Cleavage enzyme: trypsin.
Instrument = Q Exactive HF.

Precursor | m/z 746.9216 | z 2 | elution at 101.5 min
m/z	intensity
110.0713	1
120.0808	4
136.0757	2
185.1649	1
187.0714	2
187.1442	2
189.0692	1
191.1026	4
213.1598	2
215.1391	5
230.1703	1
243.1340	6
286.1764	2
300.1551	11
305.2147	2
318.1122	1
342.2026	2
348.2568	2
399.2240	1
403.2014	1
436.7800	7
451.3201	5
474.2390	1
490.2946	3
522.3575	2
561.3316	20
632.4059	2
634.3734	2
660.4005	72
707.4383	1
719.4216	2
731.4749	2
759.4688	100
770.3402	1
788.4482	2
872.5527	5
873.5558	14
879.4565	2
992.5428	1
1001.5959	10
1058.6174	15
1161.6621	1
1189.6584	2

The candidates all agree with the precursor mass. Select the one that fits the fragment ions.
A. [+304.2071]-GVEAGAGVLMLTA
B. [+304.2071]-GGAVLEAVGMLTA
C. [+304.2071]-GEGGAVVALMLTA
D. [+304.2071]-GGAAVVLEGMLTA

Option: D; peptide: [+304.2071]-GGAAVVLEGMLTA.

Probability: 0.99
Annotation:
| m/z | ion |
|---|---|
| 191.10 | y2+ |
| 490.29 | b3+ |
| 561.33 | b4+ |
| 660.40 | b5+ |
| 759.47 | b6+ |
| 872.55 | b7+ |
| 1001.60 | b8+ |
| 1058.62 | b9+ |
| 1189.66 | b10+ |
| 286.18 | y3-H2O+ |
| 474.24 | y5-H2O+ |
| 632.41 | a5+ |
| 731.47 | a6+ |
| 1161.66 | a10+ |
| 185.16 | internal VL-CO |
| 187.07 | internal EG |
| 187.14 | internal LT-CO |
| 189.07 | internal GM |
| 213.16 | internal VL |
| 215.14 | internal LT |
| 243.13 | internal LE |
| 300.16 | internal LEG |
| 318.11 | internal EGM |
| 342.20 | internal VLE |
| 399.22 | internal VLEG |
| 403.20 | internal GMLT |
| 305.21 | cleaved tag |